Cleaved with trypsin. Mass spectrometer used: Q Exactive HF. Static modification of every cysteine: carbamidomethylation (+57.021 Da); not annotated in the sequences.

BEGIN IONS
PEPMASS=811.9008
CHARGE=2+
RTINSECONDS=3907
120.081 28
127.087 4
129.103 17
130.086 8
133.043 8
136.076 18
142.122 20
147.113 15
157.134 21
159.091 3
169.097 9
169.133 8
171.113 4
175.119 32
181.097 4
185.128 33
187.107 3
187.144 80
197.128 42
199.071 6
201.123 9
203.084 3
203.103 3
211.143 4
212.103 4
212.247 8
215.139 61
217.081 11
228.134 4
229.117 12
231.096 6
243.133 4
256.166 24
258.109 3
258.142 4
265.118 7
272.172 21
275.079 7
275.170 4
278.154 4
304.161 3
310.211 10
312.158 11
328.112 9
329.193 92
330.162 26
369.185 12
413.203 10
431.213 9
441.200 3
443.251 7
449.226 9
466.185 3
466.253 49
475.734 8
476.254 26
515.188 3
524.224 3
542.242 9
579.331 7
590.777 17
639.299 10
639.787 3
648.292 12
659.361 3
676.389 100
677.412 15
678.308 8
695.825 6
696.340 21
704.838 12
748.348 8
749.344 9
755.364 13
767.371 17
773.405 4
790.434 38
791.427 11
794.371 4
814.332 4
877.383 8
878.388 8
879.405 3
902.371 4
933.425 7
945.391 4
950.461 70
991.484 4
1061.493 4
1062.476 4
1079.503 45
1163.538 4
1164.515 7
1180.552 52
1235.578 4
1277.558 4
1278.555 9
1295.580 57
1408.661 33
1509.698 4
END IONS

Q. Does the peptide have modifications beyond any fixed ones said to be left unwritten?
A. No modifications to list.

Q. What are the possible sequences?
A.
- ITLDTECNPLHGPR | almost certain

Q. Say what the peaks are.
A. 175.119: y1, 272.172: y2, 329.193: y3, 466.253: y4, 579.331: y5, 676.389: y6, 790.434: y7, 950.461: y8, 475.734: y8^2, 1079.503: y9, 1180.552: y10, 590.777: y10^2, 1295.580: y11, 648.292: y11^2, 1408.661: y12, 704.838: y12^2, 1509.698: y13, 755.364: y13^2, 215.139: b2, 443.251: b4, 449.226: y4-NH3, 659.361: y6-NH3, 773.405: y7-NH3, 1061.493: y9-H2O, 1062.476: y9-NH3, 1278.555: y11-NH3, 695.825: y12-H2O^2, 197.128: b2-H2O, 310.211: b3-H2O, 639.299: b11-NH3^2, 187.144: a2, 199.071: internal-DT-H2O, 201.123: internal-LD-CO, 203.103: internal-TE-CO, 211.143: internal-PL, 212.103: internal-NP, 217.081: internal-DT, 229.117: internal-LD, 231.096: internal-TE, 275.079: internal-CN, 431.213: internal-TLDT, 133.043: immonium C(cam)